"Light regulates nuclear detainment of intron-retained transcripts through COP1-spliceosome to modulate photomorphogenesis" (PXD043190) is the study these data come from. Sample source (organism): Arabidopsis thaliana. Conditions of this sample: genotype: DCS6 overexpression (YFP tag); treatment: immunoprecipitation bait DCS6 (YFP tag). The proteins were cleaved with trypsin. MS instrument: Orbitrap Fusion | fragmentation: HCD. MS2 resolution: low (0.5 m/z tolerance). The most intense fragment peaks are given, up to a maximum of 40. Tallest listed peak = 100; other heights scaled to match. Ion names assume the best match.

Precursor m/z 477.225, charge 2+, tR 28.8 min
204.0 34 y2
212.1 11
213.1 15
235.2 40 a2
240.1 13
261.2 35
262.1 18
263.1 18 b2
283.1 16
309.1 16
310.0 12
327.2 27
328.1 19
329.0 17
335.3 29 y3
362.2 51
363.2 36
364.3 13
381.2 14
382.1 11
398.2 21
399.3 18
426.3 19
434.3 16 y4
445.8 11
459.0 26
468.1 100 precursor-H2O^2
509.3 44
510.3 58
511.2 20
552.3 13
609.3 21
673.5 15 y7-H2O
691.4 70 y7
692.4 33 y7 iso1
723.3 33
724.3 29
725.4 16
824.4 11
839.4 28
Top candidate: DM[+15.9949]GTVVMGK - 0.95
Monoisotopic mass: 952.4358 Da
Bond coverage: 4 of 8
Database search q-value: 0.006
Precursor neutral mass: 952.435 Da
Order not shown by the fragments: D1-M2, G3-V5, G8-K9